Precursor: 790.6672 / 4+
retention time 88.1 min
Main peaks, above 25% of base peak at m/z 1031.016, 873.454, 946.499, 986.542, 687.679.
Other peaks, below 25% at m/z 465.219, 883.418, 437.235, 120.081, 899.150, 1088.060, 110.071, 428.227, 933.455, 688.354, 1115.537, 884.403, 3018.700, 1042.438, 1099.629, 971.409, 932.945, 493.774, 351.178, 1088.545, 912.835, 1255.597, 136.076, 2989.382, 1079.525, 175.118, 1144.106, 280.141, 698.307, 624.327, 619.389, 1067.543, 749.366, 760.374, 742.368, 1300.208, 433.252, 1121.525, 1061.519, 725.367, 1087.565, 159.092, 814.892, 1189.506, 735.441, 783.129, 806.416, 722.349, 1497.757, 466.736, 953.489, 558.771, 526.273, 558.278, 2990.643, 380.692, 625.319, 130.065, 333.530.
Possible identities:
1) AAHANPPTLLLPVVHMLEGHDPDDLAFLR [confident, 99%]
Elemental formula: C143H223N39O40S
Theoretical neutral mass: 3158.6335 Da
Error: +2.0 ppm
Matched intensity: 66%
Backbone bonds with an ion: 16 of 28
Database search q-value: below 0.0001
Source protein: Mannosyl-oligosaccharide glucosidase (Mogs, Q80UM7)
Protein's organism: Mus musculus
Order not fixed by the main ion series: A1-H3, P6-T8, P12-V13, L17-E18, G19-H20, P22-D24, L25-L28
Peak assignments:
ion	m/z
y18++	1031.016
b9+	873.454
y8+	946.499
b10+	986.542
y18+++	687.679
b5+	465.219
y15++	883.418
b9++	437.235
immonium F	120.081
y24+++	899.150
y19++ isotope	1088.060
immonium H	110.071
b9-H2O++	428.227
b11+	1099.629
y16++	932.945
b10++	493.774
b4+	351.178
y11+	1255.597
y1+	175.118
y20++	1144.106
b3+	280.141
y5+	619.389
y13++	749.366
b8+	760.374
b8-H2O+	742.368
y9+	1061.519
y19+++	725.367
y19++	1087.565
y14++	814.892
y13+	1497.757
b8++	380.692
Likely co-fragmented peptide: KGTAVFWYNLFASGEGDYSTR (3+, m/z 790.38): y6+ 698.307, b8+ 953.489, y9+ 971.409, y10+ 1042.438, y11+ 1189.506

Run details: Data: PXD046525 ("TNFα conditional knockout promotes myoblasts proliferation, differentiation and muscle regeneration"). The sample analysed here came from Mus musculus. Sample details: material: primary myoblasts; genotype: floxed control (Tnf flox); time: 2 days differentiation; extract: nuclear protein fraction. Cleaved with trypsin. MS2 spectra: HCD, acquired on Orbitrap Exploris 480.